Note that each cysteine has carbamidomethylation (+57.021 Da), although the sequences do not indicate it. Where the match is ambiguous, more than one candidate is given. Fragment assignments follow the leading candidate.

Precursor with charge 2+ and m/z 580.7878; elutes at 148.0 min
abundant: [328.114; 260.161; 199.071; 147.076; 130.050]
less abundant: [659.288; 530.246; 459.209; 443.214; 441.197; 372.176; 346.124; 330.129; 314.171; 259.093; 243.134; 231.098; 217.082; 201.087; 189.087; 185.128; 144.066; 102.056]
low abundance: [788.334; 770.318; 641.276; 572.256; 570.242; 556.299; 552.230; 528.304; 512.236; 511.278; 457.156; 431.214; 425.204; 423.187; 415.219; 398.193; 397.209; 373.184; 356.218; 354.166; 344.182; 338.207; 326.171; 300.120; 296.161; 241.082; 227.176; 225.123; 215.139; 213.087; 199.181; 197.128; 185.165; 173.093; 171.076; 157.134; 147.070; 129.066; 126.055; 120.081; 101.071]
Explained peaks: 147.08 -> y_1 +Q, 260.16 -> y_2 +L, 217.08 -> b_2 +DT, 346.12 -> b_3 +E, 459.21 -> b_4 +L, 530.25 -> b_5 +A, 659.29 -> b_6 +E, 788.33 -> b_7 +E, 129.07 -> y_1-H2O, 130.05 -> y_1-NH3, 243.13 -> y_2-NH3, 356.22 -> y_3-NH3, 199.07 -> b_2-H2O, 328.11 -> b_3-H2O, 441.20 -> b_4-H2O, 512.24 -> b_5-H2O, 641.28 -> b_6-H2O, 770.32 -> b_7-H2O, 189.09 -> a_2, 431.21 -> a_4, 157.13 -> int. LA-CO, 173.09 -> int. AE-CO, 185.13 -> int. LA, 199.18 -> int. LL-CO, 201.09 -> int. AE, 213.09 -> int. TE-H2O, 227.18 -> int. LL, 231.10 -> int. TE, 241.08 -> int. EE-H2O, 259.09 -> int. EE, 296.16 -> int. ELA-H2O, 314.17 -> int. ELA, 326.17 -> int. TEL-H2O, 330.13 -> int. AEE, 344.18 -> int. TEL, 354.17 -> int. EEL-H2O, 372.18 -> int. EEL, 415.22 -> int. TELA, 443.21 -> int. ELAE, 101.07 -> Q immonium, 102.06 -> E immonium
Rank 1: DTELAEELLQ (very strong)
Elemental formula: C49H81N11O21
Explained intensity: 90%
Backbone bonds with an ion: 8 of 9
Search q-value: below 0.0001
Source protein: Clathrin heavy chain 1 (CLTC, Q00610)
Species: Homo sapiens
Specificity: one end was not made by the enzyme
Order not shown by the fragments: D1-T2

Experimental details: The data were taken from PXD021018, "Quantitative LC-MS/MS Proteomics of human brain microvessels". The sample was obtained from Homo sapiens. Cleaved with trypsin. Instrument: Q Exactive HF; fragmentation: HCD.